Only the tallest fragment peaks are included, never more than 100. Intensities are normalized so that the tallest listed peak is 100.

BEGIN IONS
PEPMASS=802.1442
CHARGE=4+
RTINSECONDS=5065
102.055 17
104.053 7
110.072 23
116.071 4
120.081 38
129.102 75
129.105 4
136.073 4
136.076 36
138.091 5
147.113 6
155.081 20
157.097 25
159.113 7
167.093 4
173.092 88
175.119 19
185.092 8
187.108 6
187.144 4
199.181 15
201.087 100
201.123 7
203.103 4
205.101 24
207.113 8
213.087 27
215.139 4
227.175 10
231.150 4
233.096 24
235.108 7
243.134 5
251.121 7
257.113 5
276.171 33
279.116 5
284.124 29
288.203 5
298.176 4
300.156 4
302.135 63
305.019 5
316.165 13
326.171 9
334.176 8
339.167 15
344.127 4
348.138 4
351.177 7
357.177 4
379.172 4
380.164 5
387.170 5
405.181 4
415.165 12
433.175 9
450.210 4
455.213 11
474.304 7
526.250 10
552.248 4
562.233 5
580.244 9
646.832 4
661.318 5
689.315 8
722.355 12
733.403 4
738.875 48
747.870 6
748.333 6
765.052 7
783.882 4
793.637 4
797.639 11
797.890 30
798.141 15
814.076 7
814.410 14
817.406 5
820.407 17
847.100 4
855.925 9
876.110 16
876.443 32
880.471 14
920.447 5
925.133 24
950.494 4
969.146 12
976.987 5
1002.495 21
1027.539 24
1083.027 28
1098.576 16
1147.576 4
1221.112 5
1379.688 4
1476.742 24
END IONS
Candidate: AETMFSVFKPDIEAYPSGHAFFMQSVLR, probability 99%
Theoretical neutral mass: 3204.5413 Da
Matched intensity: 81%
Bond coverage: 22 of 27
Protein's organism: Bacillus subtilis
Observed mass: 3204.548 Da
Peak annotations: {"b2": 201.087, "a2": 173.092, "b3": 302.135, "y13(2+)": 738.875, "immonium F": 120.081, "immonium Y": 136.076, "FK internal": 276.171, "y23(3+) 13C": 876.443, "precursor-NH3(4+)": 797.890, "b3-H2O": 284.124, "y19(2+)": 1083.027, "PD internal": 213.087, "PS-CO internal": 157.097, "TM internal": 233.096, "y13": 1476.742, "y8": 1027.539, "TM-CO internal": 205.101, "y24(3+)": 925.133, "immonium H": 110.072, "y26(3+)": 1002.495, "y1": 175.119, "y14(2+)": 820.407, "immonium E": 102.055, "y9": 1098.576, "y23(3+)": 876.110, "precursor-NH3(4+) 13C": 798.141, "y21(3+) 13C": 814.410, "y7": 880.471, "FSV-H2O internal": 316.165, "b4-H2O": 415.165, "y19(3+)": 722.355, "precursor-H2O(4+)": 797.639, "PDIE internal": 455.213, "PDIEA internal": 526.250, "b4": 433.175, "y15(2+)": 855.925, "PDI internal": 326.171, "b5": 580.244, "PDIEAY internal": 689.315, "FSV internal": 334.176, "FS-CO internal": 207.113, "PS internal": 185.092, "y4": 474.304, "immonium M": 104.053, "y21(3+)": 814.076, "FS internal": 235.108, "SV-CO internal": 159.113, "y20(3+)": 765.052, "MF-CO internal": 251.121, "SV internal": 187.108, "b7-H2O": 748.333, "IE internal": 243.134, "b5-H2O": 562.233, "y17(2+)": 976.987, "TMF internal": 380.164, "y16(2+)": 920.447, "y2": 288.203, "MF internal": 279.116, "a4": 405.181, "IE-CO internal": 215.139, "PSGH internal": 379.172, "b14(2+)": 783.882, "PSGHA internal": 450.210, "y11(2+)": 646.832, "a5": 552.248, "y22(3+)": 847.100, "y12": 1379.688, "y6": 733.403}

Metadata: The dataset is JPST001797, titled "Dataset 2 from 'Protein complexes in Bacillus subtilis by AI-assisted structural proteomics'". Organism(s): Bacillus subtilis subsp. subtilis str. 168. The sample: strain: 168; material: cell debris (insoluble fraction); treatment: in-cell crosslinking with DSSO; fraction: SCX 7, SEC 7. Proteins were cut into peptides with trypsin. The instrument was Q Exactive HF.